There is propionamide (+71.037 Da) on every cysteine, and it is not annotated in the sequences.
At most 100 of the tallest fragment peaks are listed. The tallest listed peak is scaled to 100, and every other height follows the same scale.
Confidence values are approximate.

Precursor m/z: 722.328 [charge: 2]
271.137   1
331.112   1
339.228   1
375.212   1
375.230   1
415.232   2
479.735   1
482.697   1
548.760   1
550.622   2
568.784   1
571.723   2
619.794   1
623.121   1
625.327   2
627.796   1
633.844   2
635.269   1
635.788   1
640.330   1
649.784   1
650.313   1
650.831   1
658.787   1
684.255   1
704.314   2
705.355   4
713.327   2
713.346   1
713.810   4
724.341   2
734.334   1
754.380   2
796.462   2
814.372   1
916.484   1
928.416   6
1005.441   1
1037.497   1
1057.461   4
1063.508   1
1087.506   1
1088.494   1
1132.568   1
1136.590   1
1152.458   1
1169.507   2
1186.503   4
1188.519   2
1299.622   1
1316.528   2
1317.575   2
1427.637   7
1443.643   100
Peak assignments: {"y3 +TVR": 375.230, "y5 +SY": 625.327, "y6 +E": 754.380, "y7 +C": 928.416, "y8 +E": 1057.461, "y9 +E": 1186.503, "b10^2": 635.269, "b9-H2O": 1152.458, "p-H2O^2": 713.327, "p-NH3^2": 713.810, "p": 1443.643}
Peptide: KEEECESYTVR 90%
Formula: C59H94N16O24S; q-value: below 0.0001; Source protein: Receptor-type tyrosine-protein phosphatase alpha (PTPRA, P18433); Protein positions: 664-674; Neutral mass: 1442.641 Da; Order not shown by the fragments: K1-E2, S7-Y8, T9-V10

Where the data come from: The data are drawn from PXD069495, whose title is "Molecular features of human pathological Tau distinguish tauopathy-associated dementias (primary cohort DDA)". Sample: Homo sapiens. Sample details: material: cerebral cortex; clinical group: Alzheimer disease; extract: sarkosyl-insoluble fraction. The digesting enzyme was trypsin. The data come from timsTOF Pro.